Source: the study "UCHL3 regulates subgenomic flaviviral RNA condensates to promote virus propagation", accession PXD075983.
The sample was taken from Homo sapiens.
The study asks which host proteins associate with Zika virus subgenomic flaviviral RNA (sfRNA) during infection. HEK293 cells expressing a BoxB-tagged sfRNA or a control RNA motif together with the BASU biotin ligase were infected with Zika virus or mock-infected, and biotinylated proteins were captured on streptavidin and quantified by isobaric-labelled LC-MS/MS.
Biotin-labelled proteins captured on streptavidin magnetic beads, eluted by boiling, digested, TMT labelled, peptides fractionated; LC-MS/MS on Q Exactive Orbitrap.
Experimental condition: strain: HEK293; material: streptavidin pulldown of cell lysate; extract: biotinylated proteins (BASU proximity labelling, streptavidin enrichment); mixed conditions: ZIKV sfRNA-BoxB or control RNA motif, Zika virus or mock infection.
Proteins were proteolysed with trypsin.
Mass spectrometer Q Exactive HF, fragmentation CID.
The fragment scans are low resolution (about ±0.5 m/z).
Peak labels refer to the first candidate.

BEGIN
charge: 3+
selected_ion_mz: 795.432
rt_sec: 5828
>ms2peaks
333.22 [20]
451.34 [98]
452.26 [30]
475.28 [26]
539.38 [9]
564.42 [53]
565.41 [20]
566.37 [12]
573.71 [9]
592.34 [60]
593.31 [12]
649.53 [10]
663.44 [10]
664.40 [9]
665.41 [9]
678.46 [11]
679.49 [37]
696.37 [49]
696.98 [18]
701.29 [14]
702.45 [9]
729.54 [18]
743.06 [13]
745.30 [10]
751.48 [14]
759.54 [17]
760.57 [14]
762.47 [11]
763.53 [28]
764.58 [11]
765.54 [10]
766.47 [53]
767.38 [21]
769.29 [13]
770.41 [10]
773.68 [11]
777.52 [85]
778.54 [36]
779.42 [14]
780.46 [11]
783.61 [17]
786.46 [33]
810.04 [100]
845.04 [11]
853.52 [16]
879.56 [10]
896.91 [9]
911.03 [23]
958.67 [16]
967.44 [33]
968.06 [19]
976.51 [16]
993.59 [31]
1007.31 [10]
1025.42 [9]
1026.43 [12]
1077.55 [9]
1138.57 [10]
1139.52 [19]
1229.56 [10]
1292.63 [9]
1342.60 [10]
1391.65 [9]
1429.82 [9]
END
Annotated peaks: y1 +K[+304.2071] = 451.34, y2 +L = 564.42, y3 +D = 679.49, y4 +S = 766.47, y5 +L = 879.56, y6 +N = 993.59, y14 2+ = 896.91, b3 +[+304.2071]-SAE = 592.34, b7 = 976.51, b8 +T = 1077.55, b8 2+ = 539.38, b10 +SQ = 1292.63, b11 +V = 1391.65, b11 2+ = 696.37, b13 2+ +NL = 810.04, b14 2+ +S = 853.52, b15 2+ +D = 911.03, b16 2+ +L = 967.44, b16-H2O 2+ = 958.67, y1 M+1 = 452.26, y2 M+1 = 565.41, b3 M+1 = 593.31, y4 M+1 = 767.38
Best candidate: [+304.2071]-SAEPGTETSQVNLSDLK[+304.2071] - 99%
Mods: a TMTpro tag on the N-terminus and a TMTpro tag on K17
Calculated monoisotopic mass: 2383.2728 Da
Explained intensity: 53%
Backbone bonds with an ion: 10 of 16
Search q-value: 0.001
Protein match: Histone-lysine N-methyltransferase, H3 lysine-36 specific (NSD1, Q96L73)
Location: 718-734
Species: Homo sapiens
Neutral mass: 2383.274 Da